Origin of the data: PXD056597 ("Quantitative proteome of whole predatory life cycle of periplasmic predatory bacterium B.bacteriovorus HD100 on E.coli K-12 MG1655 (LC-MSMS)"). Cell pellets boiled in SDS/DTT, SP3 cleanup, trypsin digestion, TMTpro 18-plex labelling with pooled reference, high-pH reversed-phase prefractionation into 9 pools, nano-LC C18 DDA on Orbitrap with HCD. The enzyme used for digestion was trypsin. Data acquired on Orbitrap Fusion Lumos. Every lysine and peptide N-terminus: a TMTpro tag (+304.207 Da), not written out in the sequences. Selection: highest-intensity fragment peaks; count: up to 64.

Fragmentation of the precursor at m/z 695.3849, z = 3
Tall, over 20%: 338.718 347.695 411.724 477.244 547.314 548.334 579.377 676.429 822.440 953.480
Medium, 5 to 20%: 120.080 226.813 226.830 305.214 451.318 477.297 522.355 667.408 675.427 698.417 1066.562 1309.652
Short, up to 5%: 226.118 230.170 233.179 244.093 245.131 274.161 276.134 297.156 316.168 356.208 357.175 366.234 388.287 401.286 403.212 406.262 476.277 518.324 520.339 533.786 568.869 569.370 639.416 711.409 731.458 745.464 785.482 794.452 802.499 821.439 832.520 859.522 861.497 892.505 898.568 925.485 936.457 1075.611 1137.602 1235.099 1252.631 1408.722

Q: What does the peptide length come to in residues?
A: It contains 15 residues.

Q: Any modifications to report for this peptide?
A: No, none.

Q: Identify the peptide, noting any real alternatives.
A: GNAFQMLADGVPGAK (secure, 99%)

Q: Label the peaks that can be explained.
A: [(120.08, "immonium F"), (226.12, "internal PGA"), (244.09, "internal ADG"), (245.13, "internal ML"), (276.13, "internal FQ"), (305.21, "intact tag"), (316.17, "internal MLA"), (338.72, "y4++"), (357.18, "internal LADG"), (451.32, "y1"), (476.28, "b2"), (522.36, "y2"), (547.31, "b3"), (579.38, "y3"), (676.43, "y4"), (822.44, "b5"), (832.52, "y6"), (925.49, "a6"), (936.46, "b6-NH3"), (953.48, "b6"), (1066.56, "b7"), (1137.60, "b8"), (1252.63, "b9"), (1309.65, "b10"), (1408.72, "b11")]
Probable co-eluting peptide: IAELAGFSVPENTK/3 at m/z 695.40, with b4 731.46, b5 802.50, b6 859.52, y5 892.51